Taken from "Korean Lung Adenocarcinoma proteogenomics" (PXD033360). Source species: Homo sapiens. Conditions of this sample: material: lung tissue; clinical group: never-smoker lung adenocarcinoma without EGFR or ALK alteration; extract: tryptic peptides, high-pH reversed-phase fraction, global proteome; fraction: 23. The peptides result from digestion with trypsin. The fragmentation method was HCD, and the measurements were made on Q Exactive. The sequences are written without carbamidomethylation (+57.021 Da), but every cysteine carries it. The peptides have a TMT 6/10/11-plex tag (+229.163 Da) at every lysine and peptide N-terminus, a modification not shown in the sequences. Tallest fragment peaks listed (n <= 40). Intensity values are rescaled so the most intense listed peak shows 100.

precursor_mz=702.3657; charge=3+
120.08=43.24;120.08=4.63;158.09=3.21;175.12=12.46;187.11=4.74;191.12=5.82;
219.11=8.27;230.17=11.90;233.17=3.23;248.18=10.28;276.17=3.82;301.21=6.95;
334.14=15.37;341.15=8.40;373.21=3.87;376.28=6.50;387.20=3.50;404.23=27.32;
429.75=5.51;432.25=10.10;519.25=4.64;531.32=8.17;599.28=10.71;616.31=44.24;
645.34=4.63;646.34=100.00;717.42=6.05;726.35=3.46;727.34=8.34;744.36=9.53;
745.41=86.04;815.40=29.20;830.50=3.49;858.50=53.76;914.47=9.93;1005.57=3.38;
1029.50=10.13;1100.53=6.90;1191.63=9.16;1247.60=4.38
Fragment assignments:
y1 +R: 175.12
y2 +T: 276.17
y3 +Q: 404.23
y4 +D: 519.25
y5 +P: 616.31
y6 +Q: 744.36
y7 +A: 815.40
y8 +V: 914.47
y9 +D: 1029.50
y10 +A: 1100.53
y11 +F: 1247.60
b1 +A: 301.21
b2 +M: 432.25
b3 +V: 531.32
b4 +D: 646.34
b5 +V: 745.41
b6 +I: 858.50
b7 +F: 1005.57
b9 +AD: 1191.63
y1-NH3: 158.09
y3-NH3: 387.20
y5-NH3: 599.28
y6-H2O: 726.35
y6-NH3: 727.34
a5: 717.42
a6: 830.50
int. FA-CO: 191.12
int. FA: 219.11
int. FAD: 334.14
int. QPD: 341.15
Imm-F: 120.08
whole tag: 230.17
ID: AMVDVIFADVAQPDQTR [very strong]
Mods: only the fixed ones | Matched intensity: 93% | Bond coverage: 16 of 16 | Protein match: rRNA 2'-O-methyltransferase fibrillarin (FBL, P22087) | Cleavage: one end was not made by the enzyme | Residues whose order the peaks leave open: none